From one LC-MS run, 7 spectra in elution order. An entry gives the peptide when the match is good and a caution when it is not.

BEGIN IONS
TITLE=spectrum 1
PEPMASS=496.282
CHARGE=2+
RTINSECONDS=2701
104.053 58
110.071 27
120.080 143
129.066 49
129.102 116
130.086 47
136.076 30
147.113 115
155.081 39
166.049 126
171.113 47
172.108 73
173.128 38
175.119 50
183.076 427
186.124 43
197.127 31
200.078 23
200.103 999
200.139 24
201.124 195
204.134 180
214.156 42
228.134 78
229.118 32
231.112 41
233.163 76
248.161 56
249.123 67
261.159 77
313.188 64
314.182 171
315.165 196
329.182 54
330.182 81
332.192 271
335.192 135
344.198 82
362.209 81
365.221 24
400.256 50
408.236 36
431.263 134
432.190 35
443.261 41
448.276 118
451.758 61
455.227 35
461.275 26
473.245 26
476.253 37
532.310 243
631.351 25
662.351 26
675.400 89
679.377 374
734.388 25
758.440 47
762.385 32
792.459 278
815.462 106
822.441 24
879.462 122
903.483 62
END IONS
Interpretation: AQIFTVQGK, 99%
Modified residues: none
Chemical formula: C45H74N12O13
Share of listed intensity explained: 75%
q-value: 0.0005
Residues whose order the peaks leave open: A1-Q2
Fragment assignments:
* 147.113 = y1+
* 204.134 = y2+
* 332.192 = y3+
* 431.263 = y4+
* 532.310 = y5+
* 679.377 = y6+
* 792.459 = y7+
* 200.103 = b2+
* 313.188 = b3+
* 129.102 = y1-H2O+
* 130.086 = y1-NH3+
* 186.124 = y2-H2O+
* 314.182 = y3-H2O+
* 315.165 = y3-NH3+
* 662.351 = y6-NH3+
* 903.483 = y8-NH3+
* 451.758 = y8-H2O++
* 183.076 = b2-NH3+
* 172.108 = a2+
* 173.128 = int(TV-CO)
* 200.139 = int(VQ-CO)
* 201.124 = int(TV)
* 228.134 = int(VQ)
* 231.112 = int(FT-H2O)
* 233.163 = int(IF-CO)
* 249.123 = int(FT)
* 261.159 = int(IF)
* 329.182 = int(TVQ)
* 344.198 = int(IFT-H2O)
* 362.209 = int(IFT)
* 461.275 = int(IFTV)
* 476.253 = int(FTVQ)
* 120.080 = immonium F

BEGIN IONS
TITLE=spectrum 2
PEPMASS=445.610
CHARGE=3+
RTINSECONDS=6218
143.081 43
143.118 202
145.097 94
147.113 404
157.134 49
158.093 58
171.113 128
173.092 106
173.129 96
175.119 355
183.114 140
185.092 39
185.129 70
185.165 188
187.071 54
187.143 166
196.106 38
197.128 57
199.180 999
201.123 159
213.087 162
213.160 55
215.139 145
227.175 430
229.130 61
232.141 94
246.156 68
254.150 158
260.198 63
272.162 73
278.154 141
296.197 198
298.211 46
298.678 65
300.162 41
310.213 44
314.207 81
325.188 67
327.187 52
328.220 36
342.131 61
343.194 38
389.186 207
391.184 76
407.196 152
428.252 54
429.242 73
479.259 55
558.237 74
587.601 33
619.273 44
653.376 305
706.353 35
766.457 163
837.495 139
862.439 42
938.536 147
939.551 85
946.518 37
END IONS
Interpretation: LIAVTALGS(-h2o)PLAAR, 85%; else another sequence or form, 15%
Modified residues: dehydration on S9
Chemical formula: C61H107N17O16
Share of listed intensity explained: 44%
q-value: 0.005
Residues whose order the peaks leave open: S9-A12
Fragment assignments:
* 175.119 = y1+
* 246.156 = y2+
* 298.678 = y6++
* 653.376 = y7+
* 327.187 = y7++
* 766.457 = y8+
* 837.495 = y9+
* 938.536 = y10+
* 227.175 = b2+
* 298.211 = b3+
* 158.093 = y1-NH3+
* 229.130 = y2-NH3+
* 300.162 = y3-NH3+
* 199.180 = a2+
* 254.150 = int(AVT-H2O)
* 272.162 = int(AVT)
* 343.194 = int(AVTA)

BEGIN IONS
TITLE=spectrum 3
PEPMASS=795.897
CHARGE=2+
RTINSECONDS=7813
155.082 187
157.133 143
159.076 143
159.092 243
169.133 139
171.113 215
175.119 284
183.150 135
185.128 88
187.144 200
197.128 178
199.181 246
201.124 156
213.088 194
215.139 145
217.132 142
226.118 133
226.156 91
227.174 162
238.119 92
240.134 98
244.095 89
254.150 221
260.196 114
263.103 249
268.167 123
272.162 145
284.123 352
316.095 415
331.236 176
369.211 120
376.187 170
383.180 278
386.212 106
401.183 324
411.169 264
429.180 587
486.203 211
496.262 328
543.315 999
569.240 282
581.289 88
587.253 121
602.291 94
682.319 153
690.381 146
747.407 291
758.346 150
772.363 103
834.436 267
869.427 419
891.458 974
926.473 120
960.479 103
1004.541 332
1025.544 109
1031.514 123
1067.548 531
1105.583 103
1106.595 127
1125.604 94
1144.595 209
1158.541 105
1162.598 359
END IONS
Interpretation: C(pyrocam)ATIGTLGSGFPDALK, 70%; else another sequence or form, 30%
Fragment assignments:
* 260.196 = y2+
* 331.236 = y3+
* 543.315 = y5+
* 690.381 = y6+
* 747.407 = y7+
* 834.436 = y8+
* 891.458 = y9+
* 1004.541 = y10+
* 1105.583 = y11+
* 1162.598 = y12+
* 316.095 = b3+
* 429.180 = b4+
* 486.203 = b5+
* 587.253 = b6+
* 1144.595 = y12-H2O+
* 411.169 = b4-H2O+
* 569.240 = b6-H2O+
* 682.319 = b7-H2O+
* 401.183 = a4+
* 157.133 = int(AL-CO)
* 159.076 = int(GT)
* 171.113 = int(IG)
* 185.128 = int(AL)
* 187.144 = int(TI-CO)
* 197.128 = int(TI-H2O)
* 213.088 = int(PD)
* 215.139 = int(TI)
* 254.150 = int(TIG-H2O)
* 272.162 = int(TIG)
* 284.123 = int(PDA)
* 1106.595 = y11+ isotope

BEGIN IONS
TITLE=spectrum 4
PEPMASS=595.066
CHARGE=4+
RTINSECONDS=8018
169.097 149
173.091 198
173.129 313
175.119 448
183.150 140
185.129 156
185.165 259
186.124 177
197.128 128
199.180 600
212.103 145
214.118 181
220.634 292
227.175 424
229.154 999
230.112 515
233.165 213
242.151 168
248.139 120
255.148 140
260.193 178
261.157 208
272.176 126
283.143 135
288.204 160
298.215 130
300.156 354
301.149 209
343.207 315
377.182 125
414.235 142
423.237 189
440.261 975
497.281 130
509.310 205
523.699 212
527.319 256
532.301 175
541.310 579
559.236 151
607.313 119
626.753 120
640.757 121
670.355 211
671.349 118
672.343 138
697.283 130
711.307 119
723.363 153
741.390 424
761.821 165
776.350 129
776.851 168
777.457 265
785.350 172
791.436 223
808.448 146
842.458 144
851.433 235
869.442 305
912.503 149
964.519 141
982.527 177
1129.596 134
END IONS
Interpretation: LLATQIESYTQFLQAETPPAR, 99%
Modified residues: none
Chemical formula: C107H169N27O34
Share of listed intensity explained: 53%
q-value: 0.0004
Residues whose order the peaks leave open: T4-Q5, I6-Q11, P19-A20
Fragment assignments:
* 175.119 = y1+
* 343.207 = y3+
* 440.261 = y4+
* 220.634 = y4++
* 541.310 = y5+
* 670.355 = y6+
* 741.390 = y7+
* 869.442 = y8+
* 982.527 = y9+
* 1129.596 = y10+
* 227.175 = b2+
* 298.215 = b3+
* 527.319 = b5+
* 423.237 = y4-NH3+
* 851.433 = y8-H2O+
* 964.519 = y9-H2O+
* 671.349 = y12-NH3++
* 509.310 = b5-H2O+
* 199.180 = a2+
* 169.097 = int(PA)
* 173.091 = int(AT)
* 185.129 = int(LA)
* 212.103 = int(TQ-H2O)
* 230.112 = int(TQ)
* 242.151 = int(QI)
* 301.149 = int(ATQ)
* 377.182 = int(TQF)
* 414.235 = int(LATQ)

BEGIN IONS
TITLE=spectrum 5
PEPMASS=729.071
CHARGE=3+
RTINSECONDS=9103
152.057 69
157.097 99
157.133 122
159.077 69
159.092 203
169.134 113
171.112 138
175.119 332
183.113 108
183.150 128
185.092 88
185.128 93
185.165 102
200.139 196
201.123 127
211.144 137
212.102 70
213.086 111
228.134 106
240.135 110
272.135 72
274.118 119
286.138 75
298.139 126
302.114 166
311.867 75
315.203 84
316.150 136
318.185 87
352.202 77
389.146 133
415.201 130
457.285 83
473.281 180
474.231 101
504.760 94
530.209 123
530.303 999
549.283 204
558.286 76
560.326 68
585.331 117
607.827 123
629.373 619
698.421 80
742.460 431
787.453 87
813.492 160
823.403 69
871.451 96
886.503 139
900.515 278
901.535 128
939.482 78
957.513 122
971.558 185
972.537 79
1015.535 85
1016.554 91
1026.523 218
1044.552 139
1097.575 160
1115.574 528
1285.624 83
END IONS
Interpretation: IPFVLQGN(deam)SSAVASALVGAINR, 90%
Modified residues: deamidation on N8
Chemical formula: C97H161N27O30
Share of listed intensity explained: 59%
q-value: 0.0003
Residues whose order the peaks leave open: I1-P2, F3-V4, L5-Q6, G7-S9, A19-N21
Fragment assignments:
* 175.119 = y1+
* 473.281 = y4+
* 530.303 = y5+
* 629.373 = y6+
* 742.460 = y7+
* 813.492 = y8+
* 900.515 = y9+
* 971.558 = y10+
* 211.144 = b2+
* 457.285 = b4+
* 698.421 = b6+
* 957.513 = b9+
* 1044.552 = b10+
* 1115.574 = b11+
* 272.135 = y2-NH3+
* 939.482 = b9-H2O+
* 1026.523 = b10-H2O+
* 1097.575 = b11-H2O+
* 183.150 = a2+
* 157.097 = int(VG)
* 157.133 = int(AL-CO)
* 159.077 = int(SA)
* 171.112 = int(AV)
* 185.128 = int(AL)
* 200.139 = int(IN-CO)
* 228.134 = int(IN)

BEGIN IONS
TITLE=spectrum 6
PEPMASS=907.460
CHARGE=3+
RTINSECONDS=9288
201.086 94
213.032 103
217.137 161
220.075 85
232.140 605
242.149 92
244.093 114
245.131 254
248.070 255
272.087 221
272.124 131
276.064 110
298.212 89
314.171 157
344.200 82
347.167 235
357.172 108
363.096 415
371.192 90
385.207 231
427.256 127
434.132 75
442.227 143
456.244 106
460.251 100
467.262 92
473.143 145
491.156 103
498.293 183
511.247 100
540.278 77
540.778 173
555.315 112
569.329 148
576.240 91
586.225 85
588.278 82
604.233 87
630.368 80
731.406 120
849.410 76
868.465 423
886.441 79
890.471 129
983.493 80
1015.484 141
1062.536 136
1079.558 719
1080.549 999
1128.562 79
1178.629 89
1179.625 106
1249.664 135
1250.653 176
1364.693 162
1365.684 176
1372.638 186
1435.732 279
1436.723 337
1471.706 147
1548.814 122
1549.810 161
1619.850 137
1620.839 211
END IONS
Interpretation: SC(cam)DAGLAAELIAIADAVPNHTAVLN(deam)GR, 99%
Modified residues: carbamidomethylation on C2 and deamidation on N25
Chemical formula: C115H190N34O40S
Share of listed intensity explained: 57%
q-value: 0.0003
Residues whose order the peaks leave open: S1-C2, A7-I11, P18-N19, T21-V23, G26-R27
Fragment assignments:
* 232.140 = y2+
* 347.167 = y3+
* 460.251 = y4+
* 731.406 = y7+
* 868.465 = y8+
* 1079.558 = y10+
* 540.278 = y10++
* 1178.629 = y11+
* 1249.664 = y12+
* 1364.693 = y13+
* 1435.732 = y14+
* 1548.814 = y15+
* 1619.850 = y16+
* 248.070 = b2+
* 363.096 = b3+
* 434.132 = b4+
* 491.156 = b5+
* 604.233 = b6+
* 1471.706 = b15+
* 1062.536 = y10-NH3+
* 473.143 = b5-H2O+
* 586.225 = b6-H2O+
* 220.075 = a2+
* 576.240 = a6+
* 201.086 = int(AE)
* 242.149 = int(AGL)
* 244.093 = int(DAG)
* 272.124 = int(AAE)
* 276.064 = int(C(cam)D)
* 298.212 = int(LIA)
* 314.171 = int(AEL)
* 371.192 = int(AIAD)
* 385.207 = int(LAAE)
* 427.256 = int(AELI)
* 1179.625 = y11+ isotope
* 1549.810 = y15+ isotope

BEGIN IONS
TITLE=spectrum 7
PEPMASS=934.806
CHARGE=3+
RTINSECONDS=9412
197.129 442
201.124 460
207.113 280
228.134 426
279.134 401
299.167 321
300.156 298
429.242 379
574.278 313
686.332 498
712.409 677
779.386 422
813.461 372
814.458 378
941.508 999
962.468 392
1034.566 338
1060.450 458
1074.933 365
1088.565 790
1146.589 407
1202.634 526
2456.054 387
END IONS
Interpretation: LADVC(cam)EEN(deam)GALVLTDIFGATPANIAAR, 55%; else another sequence or form, 45%
Fragment assignments:
* 712.409 = y7+
* 813.461 = y8+
* 941.508 = y10+
* 1088.565 = y11+
* 300.156 = b3+
* 814.458 = y8+ isotope

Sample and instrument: Origin (species): Cupriavidus metallidurans CH34. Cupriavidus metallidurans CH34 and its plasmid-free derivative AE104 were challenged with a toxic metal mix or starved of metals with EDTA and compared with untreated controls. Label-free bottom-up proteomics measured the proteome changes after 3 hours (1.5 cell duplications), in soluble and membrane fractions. Ultrasonication, ultracentrifugation into soluble and membrane fractions, SP3 digestion with trypsin/Lys-C, C18 cleanup; 180 min nanoLC gradient, Orbitrap Exploris 480 with FAIMS, label-free. Experimental condition: medium: Tris-buffered mineral salt medium with sodium gluconate. Proteins were subjected to digestion with trypsin. Fragment spectra were generated by HCD and measured on Orbitrap Exploris 480.